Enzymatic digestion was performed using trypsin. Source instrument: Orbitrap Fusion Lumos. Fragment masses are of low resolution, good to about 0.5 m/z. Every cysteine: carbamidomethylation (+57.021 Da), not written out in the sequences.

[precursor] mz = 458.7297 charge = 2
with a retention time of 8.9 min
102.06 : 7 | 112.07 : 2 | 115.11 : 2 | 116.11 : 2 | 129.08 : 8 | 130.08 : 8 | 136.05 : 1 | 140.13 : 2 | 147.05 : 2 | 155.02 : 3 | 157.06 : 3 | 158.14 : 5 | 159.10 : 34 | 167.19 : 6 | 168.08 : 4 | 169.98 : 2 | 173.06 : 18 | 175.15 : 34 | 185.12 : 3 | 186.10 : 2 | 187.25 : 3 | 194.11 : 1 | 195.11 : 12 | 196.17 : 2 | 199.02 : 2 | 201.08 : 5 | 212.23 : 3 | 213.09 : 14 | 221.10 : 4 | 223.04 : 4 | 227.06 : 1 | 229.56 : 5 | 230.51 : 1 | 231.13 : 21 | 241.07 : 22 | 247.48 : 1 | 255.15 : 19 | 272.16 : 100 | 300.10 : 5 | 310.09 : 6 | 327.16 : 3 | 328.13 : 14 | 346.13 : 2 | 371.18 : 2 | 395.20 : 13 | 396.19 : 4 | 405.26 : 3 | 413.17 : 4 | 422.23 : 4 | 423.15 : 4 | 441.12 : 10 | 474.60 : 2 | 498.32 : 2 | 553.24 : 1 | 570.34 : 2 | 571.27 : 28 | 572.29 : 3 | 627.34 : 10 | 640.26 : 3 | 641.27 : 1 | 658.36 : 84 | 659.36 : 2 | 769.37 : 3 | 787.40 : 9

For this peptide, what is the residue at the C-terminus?
Arginine (R).

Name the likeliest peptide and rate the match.
EESLWPR (confidence 98%)

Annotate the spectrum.
102.06: a1+, 157.06: y1-H2O+, 158.14: y1-NH3+, 159.10: imm W, 175.15: y1+, 231.13: a2+, 241.07: b2-H2O+, 255.15: y2-NH3+, 272.16: y2+, 328.13: b3-H2O+, 346.13: b3+, 441.12: b4-H2O+ or y3-NH3+, 571.27: y4+, 572.29: y4+ M+1, 627.34: b5-H2O+, 640.26: y5-H2O+, 658.36: y5+, 659.36: y5+ M+1, 769.37: y6-H2O+, 787.40: y6+